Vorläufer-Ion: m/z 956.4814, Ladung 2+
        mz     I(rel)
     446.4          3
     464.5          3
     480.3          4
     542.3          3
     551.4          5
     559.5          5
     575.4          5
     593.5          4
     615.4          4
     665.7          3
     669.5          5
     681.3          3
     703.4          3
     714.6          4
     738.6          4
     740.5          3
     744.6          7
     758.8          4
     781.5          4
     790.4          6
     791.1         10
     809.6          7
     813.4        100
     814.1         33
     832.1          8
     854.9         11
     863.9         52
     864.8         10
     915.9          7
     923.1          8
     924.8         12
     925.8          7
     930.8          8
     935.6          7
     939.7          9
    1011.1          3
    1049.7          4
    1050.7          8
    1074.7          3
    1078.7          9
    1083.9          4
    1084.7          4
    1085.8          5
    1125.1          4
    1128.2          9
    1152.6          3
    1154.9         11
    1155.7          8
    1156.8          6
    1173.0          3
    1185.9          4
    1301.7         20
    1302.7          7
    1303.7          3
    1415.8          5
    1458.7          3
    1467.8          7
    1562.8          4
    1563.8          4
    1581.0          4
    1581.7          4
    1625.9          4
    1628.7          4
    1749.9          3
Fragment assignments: 446.4: y4 | 575.4: y5 +E | 738.6: y6 +Y | 809.6: y7 +A | 1154.9: y10 +AC[+57.0215]N | 1301.7: y11 +M[+15.9949] | 813.4: y14++ +PLL | 863.9: y15++ +T | 854.9: y15-H2O++ | 480.3: b5-H2O | 593.5: b6-H2O | 740.5: b7-H2O | 1085.8: b10-H2O | 1562.8: b14-NH3 | 1302.7: y11 isotope | 1563.8: b14-NH3 isotope
Rank 1: SVTPLLM[+15.9949]AC[+57.0215]NAYELSVK (prob. 0.99)
Molecular formula: C83H138N20O27S2; Share of listed intensity explained: 46%; Bonds covered: 8 of 16; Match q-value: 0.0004; Source protein: SURP and G-patch domain-containing protein 2 (SUGP2, Q8IX01); Location: 439-455; Species: Homo sapiens; Observed mass: 1910.948 Da

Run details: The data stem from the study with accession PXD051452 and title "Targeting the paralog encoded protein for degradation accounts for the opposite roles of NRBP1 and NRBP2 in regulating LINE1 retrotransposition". The origin of the sample is Homo sapiens. Experimental condition: strain: MCF-7; material: cells; extract: immunoprecipitate, in-gel trypsin digest. The digesting enzyme was trypsin. The fragment scans are low resolution (about ±0.5 m/z).